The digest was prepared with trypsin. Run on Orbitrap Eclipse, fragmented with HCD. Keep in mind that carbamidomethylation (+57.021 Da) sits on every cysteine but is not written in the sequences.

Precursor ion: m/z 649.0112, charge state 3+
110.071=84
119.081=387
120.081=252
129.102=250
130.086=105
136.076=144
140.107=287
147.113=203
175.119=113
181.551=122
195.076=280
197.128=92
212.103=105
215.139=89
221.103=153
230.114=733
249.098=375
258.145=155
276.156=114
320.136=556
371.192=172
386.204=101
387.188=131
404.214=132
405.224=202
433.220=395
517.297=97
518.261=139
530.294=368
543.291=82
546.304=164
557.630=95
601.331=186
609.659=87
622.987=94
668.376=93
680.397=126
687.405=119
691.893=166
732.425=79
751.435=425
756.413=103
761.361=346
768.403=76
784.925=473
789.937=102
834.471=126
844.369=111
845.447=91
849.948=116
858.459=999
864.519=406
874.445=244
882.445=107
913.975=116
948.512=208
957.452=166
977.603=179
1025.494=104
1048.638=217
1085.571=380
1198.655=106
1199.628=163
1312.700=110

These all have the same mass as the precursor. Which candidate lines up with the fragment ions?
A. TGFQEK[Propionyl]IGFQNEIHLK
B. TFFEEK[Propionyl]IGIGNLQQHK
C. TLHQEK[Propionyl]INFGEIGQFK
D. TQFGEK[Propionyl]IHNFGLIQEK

Choice D (TQFGEK[Propionyl]IHNFGLIQEK). b and y ions matched in the spectrum: 6 for A, 1 for B, 2 for C and 15 for D.

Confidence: 90%
Matched peaks: [(858.459, "y14 2+"), (230.114, "b2"), (784.925, "y13 2+"), (1085.571, "y9"), (120.081, "imm(F)"), (129.102, "y1-H2O"), (948.512, "y8"), (147.113, "y1"), (371.192, "GEK[Propionyl] internal"), (691.893, "y11 2+"), (258.145, "y2-H2O"), (518.261, "FGEK[Propionyl] internal"), (404.214, "y3"), (387.188, "y3-NH3"), (834.471, "y7"), (687.405, "y6"), (849.948, "y14-NH3 2+"), (913.975, "y15-NH3 2+"), (276.156, "y2"), (1198.655, "y10"), (130.086, "y1-NH3"), (212.103, "b2-H2O"), (756.413, "y12 2+"), (386.204, "y3-H2O"), (517.297, "y4"), (110.071, "imm(H)"), (543.291, "y9 2+")]